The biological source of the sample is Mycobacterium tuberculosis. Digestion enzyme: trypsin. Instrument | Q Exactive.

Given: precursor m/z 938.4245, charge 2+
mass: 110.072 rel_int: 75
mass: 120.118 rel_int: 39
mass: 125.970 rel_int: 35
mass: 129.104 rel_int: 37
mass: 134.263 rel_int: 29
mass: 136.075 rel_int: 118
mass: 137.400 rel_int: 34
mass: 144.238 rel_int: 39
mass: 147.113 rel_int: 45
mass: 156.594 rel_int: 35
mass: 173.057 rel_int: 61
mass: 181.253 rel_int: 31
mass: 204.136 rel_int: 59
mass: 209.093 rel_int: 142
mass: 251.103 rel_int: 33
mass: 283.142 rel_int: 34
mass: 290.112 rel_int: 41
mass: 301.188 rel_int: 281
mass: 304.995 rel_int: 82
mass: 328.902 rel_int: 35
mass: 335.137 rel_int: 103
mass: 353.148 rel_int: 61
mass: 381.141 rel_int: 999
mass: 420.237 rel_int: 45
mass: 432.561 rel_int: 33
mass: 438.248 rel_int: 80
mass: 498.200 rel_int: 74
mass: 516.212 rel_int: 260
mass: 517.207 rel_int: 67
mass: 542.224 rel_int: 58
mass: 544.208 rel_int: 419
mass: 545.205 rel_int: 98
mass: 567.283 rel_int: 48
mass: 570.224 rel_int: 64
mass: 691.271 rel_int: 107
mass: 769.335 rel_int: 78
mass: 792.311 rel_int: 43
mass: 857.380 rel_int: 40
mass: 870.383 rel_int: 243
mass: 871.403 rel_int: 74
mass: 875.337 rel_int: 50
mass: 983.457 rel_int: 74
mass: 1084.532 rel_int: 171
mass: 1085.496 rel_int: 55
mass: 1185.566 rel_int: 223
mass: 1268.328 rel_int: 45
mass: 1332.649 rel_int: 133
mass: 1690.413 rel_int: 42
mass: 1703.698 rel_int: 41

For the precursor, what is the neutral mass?
Subtract 1.00728 from the m/z and multiply the result by 2: 1874.834 Da.

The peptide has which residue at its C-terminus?
It is lysine (K).

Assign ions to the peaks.
147.113,y1+ +K
204.136,y2+ +G
301.188,y3+ +P
438.248,y4+ +H
567.283,y5+ +E
769.335,y7+ +SD
870.383,y8+ +T
1084.532,y10+ +TI
1185.566,y11+ +T
1332.649,y12+ +F
209.093,b2+ +(-17.03)-QP
381.141,b4+ +GD
544.208,b5+ +Y
691.271,b6+ +F
792.311,b7+ +T
129.104,y1-H2O+
420.237,y4-H2O+
353.148,a4+
516.212,a5+
173.057,GD internal
110.072,immonium H
136.075,immonium Y

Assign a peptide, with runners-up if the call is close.
(-17.03)-QPGDYFTTITSDEHPGK [very strong]

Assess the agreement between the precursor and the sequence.
Error in ppm: +1.2 (calculated m/z 938.4234).

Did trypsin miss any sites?
Count: 0.

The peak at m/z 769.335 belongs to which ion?
The ion observed at m/z 769.335 is y7+. It represents the last 7 residues (SDEHPGK), charge 1+.